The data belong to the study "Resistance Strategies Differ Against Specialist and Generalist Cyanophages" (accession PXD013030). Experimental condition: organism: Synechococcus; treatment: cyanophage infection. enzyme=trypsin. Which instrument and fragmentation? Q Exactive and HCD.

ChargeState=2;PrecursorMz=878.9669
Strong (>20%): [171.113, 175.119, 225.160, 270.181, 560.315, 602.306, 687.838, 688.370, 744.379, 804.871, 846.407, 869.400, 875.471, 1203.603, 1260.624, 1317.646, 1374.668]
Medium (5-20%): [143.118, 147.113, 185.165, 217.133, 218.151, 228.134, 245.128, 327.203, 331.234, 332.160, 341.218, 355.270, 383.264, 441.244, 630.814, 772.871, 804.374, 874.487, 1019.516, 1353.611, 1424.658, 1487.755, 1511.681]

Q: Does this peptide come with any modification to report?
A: Yes, namely carbamidomethylation on C12.

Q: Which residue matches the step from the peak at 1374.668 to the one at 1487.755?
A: Difference 113.087, in line with leucine or isoleucine (L/I) (residue mass 113.084).

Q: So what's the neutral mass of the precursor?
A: The m/z less the proton mass (1.00728), all multiplied by 2, is 1755.919 Da.

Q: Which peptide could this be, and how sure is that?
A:
#1 VAVIGGGPSGSC(cam)AAEILAK (high, 99%)

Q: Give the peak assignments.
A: 147.113 = y(1), 218.151 = y(2), 331.234 = y(3), 875.471 = y(8), 1019.516 = y(10), 1203.603 = y(12), 602.306 = y(12)^2+, 1260.624 = y(13), 630.814 = y(13)^2+, 1317.646 = y(14), 1374.668 = y(15), 687.838 = y(15)^2+, 1487.755 = y(16), 744.379 = y(16)^2+, 171.113 = b(2), 270.181 = b(3), 383.264 = b(4), 143.118 = a(2), 355.270 = a(4), 228.134 = int. IGG, 327.203 = int. VIGG, 341.218 = int. AVIG

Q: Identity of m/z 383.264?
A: At m/z 383.264: b(4), corresponding to the first 4 residues (VAVI), charge 1+.

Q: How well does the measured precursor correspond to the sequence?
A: Computed m/z 878.9667, giving +0.2 ppm error.

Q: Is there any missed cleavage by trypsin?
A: None.

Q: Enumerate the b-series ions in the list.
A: b2, b3 and b4.